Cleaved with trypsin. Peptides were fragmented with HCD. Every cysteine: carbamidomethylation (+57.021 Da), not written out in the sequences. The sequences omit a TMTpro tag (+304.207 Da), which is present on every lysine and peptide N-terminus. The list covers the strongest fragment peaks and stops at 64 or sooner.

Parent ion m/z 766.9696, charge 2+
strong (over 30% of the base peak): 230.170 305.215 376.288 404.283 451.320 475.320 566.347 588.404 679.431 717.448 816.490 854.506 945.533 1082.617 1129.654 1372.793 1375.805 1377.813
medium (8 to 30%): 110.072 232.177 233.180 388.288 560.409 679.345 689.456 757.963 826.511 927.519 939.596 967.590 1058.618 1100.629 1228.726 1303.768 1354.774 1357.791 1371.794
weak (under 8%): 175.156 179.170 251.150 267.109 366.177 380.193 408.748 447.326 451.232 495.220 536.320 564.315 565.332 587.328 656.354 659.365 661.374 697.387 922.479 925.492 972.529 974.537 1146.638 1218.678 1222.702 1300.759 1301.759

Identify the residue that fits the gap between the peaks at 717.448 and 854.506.
The spacing of 137.058 matches histidine (H), whose residue mass is 137.059.

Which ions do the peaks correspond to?
m/z 451.320: y(1)
m/z 566.347: y(2)
m/z 679.431: y(3)
m/z 816.490: y(4)
m/z 408.748: y(4)++
m/z 945.533: y(5)
m/z 1058.618: y(6)
m/z 1129.654: y(7)
m/z 565.332: y(7)++
m/z 404.283: b(1)
m/z 475.320: b(2)
m/z 588.404: b(3)
m/z 717.448: b(4)
m/z 854.506: b(5)
m/z 967.590: b(6)
m/z 1082.617: b(7)
m/z 927.519: y(5)-H2O
m/z 376.288: a(1)
m/z 447.326: a(2)
m/z 560.409: a(3)
m/z 689.456: a(4)
m/z 826.511: a(5)
m/z 939.596: a(6)
m/z 757.963: prec-H2O++
m/z 251.150: int(HL)
m/z 267.109: int(EH)
m/z 366.177: int(HLD)
m/z 380.193: int(IEH)
m/z 451.232: int(AIEH)
m/z 495.220: int(EHLD)
m/z 110.072: immonium H
m/z 305.215: tag ion

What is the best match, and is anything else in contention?
* VAIEHLDK, probability 99%